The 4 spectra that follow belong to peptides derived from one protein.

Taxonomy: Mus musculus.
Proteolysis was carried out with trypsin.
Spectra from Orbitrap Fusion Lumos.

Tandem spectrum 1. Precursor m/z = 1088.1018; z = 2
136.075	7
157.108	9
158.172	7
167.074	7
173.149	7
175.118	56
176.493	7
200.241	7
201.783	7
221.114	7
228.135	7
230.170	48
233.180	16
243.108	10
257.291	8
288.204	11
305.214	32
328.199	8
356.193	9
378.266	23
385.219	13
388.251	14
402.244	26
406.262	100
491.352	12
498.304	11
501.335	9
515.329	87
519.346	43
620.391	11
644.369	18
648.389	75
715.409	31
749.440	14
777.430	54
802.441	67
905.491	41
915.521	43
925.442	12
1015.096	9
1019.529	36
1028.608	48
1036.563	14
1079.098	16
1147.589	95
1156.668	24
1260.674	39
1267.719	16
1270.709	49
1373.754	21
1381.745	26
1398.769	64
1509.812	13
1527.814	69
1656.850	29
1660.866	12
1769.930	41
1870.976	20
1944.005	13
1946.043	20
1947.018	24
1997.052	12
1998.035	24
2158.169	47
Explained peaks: {"175.118": "y1+", "288.204": "y2+", "402.244": "y4+", "515.329": "y5+", "644.369": "y6+", "715.409": "y7+", "802.441": "y8+", "915.521": "y9+", "1028.608": "y10+", "1156.668": "y11+", "1270.709": "y12+", "1398.769": "y13+", "1527.814": "y14+", "1656.850": "y15+", "1769.930": "y16+", "406.262": "b1+", "519.346": "b2+", "648.389": "b3+", "777.430": "b4+", "905.491": "b5+", "1019.529": "b6+", "1147.589": "b7+", "1260.674": "b8+", "1373.754": "b9+", "1660.866": "b12+", "157.108": "y1-H2O+", "328.199": "y3-NH3+", "385.219": "y4-NH3+", "498.304": "y5-NH3+", "1381.745": "y13-NH3+", "1509.812": "y14-H2O+", "501.335": "b2-H2O+", "1870.976": "b15-NH3+", "378.266": "a1+", "491.352": "a2+", "620.391": "a3+", "749.440": "a4+", "1079.098": "precursor-H2O++", "228.135": "LGG internal", "243.108": "QN internal", "356.193": "NQL internal", "305.214": "tag ion"}
Interpretation: [+304.2071]-TLEEQNQLLSAELGGLR - 99%

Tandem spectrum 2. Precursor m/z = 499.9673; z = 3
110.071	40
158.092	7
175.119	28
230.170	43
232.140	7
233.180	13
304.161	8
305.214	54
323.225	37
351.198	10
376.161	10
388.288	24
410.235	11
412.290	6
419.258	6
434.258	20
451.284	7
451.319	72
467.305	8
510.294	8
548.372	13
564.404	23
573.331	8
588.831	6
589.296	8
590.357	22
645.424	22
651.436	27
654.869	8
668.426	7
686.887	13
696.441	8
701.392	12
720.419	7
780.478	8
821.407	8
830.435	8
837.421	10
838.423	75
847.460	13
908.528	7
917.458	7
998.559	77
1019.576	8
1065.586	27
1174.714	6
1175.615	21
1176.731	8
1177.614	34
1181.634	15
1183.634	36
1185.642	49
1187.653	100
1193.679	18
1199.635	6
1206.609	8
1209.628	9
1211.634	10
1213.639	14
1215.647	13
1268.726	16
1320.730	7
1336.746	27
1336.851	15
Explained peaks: {"451.319": "y1+", "564.404": "y2+", "651.436": "y3+", "780.478": "y4+", "908.528": "y5+", "434.258": "b1+", "590.357": "b2+", "847.460": "b4+", "573.331": "b2-NH3+", "701.392": "b3-NH3+", "351.198": "b3-NH3++", "830.435": "b4-NH3+", "917.458": "b5-NH3+", "305.214": "tag ion"}
Interpretation: [+304.2071]-ERQESLK[+304.2071] - 99%

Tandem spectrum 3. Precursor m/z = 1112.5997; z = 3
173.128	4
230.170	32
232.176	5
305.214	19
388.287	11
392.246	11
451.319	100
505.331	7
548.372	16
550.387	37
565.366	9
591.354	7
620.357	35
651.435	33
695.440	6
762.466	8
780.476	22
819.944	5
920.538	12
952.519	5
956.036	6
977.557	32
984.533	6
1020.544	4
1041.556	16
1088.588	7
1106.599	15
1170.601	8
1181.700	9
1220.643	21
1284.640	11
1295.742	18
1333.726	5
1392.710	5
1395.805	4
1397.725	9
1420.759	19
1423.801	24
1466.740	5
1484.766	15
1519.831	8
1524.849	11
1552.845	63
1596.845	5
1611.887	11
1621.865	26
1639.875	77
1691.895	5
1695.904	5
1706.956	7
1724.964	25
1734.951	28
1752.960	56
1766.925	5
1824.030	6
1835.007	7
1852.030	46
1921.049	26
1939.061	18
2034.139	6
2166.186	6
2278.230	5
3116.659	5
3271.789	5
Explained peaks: {"451.319": "y1+", "550.387": "y2+", "651.435": "y3+", "780.476": "y4+", "984.533": "y6+", "1041.556": "y7+", "1170.601": "y8+", "1284.640": "y9+", "1397.725": "y10+", "1484.766": "y11+", "392.246": "b1+", "505.331": "b2+", "620.357": "b3+", "1181.700": "b5+", "591.354": "b5++", "1295.742": "b6+", "1423.801": "b7+", "1552.845": "b8+", "1639.875": "b9+", "1752.960": "b10+", "1852.030": "b11+", "1939.061": "b12+", "2166.186": "b14+", "762.466": "y4-H2O+", "920.538": "y6-CH4SO+", "977.557": "y7-CH4SO+", "1220.643": "y9-CH4SO+", "1333.726": "y10-CH4SO+", "1420.759": "y11-CH4SO+", "1466.740": "y11-H2O+", "1519.831": "y12-CH4SO+", "1766.925": "y14-NH3+", "1621.865": "b9-H2O+", "1734.951": "b10-H2O+", "1835.007": "b11-NH3+", "1921.049": "b12-H2O+", "2034.139": "b13-H2O+", "1395.805": "a7+", "1524.849": "a8+", "1611.887": "a9+", "1724.964": "a10+", "1824.030": "a11+", "1106.599": "precursor-H2O+++", "305.214": "tag ion"}
Interpretation: [+304.2071]-SLDK[+304.2071]ENQESLVSLNEGGM[+15.9949]ETVK[+304.2071] - 99%

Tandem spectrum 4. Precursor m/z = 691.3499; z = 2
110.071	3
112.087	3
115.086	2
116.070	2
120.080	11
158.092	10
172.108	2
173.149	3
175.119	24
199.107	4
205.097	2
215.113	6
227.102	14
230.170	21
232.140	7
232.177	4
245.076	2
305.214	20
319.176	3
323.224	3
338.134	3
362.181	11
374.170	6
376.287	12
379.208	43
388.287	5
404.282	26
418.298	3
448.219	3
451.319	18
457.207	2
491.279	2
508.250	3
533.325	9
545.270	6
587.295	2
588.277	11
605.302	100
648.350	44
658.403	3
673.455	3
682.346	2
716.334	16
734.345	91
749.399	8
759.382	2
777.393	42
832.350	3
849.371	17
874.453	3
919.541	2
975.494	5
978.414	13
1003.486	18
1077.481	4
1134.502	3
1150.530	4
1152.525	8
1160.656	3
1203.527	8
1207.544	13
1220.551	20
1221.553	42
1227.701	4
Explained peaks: {"175.119": "y1+", "232.140": "y2+", "379.208": "y3+", "508.250": "y4+", "605.302": "y5+", "734.345": "y6+", "849.371": "y7+", "978.414": "y8+", "404.282": "b1+", "533.325": "b2+", "648.350": "b3+", "777.393": "b4+", "874.453": "b5+", "1003.486": "b6+", "158.092": "y1-NH3+", "215.113": "y2-NH3+", "362.181": "y3-NH3+", "587.295": "y5-H2O+", "588.277": "y5-NH3+", "716.334": "y6-H2O+", "832.350": "y7-NH3+", "759.382": "b4-H2O+", "376.287": "a1+", "749.399": "a4+", "975.494": "a6+", "682.346": "precursor-H2O++", "199.107": "EP-CO internal", "205.097": "FG internal", "227.102": "EP internal", "245.076": "ED internal", "374.170": "PEF internal", "112.087": "immonium R-NH3", "120.080": "immonium F", "305.214": "tag ion"}
Interpretation: [+304.2071]-VEDEPEFGR - 99%

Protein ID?
Nestin (Nes, Q6P5H2).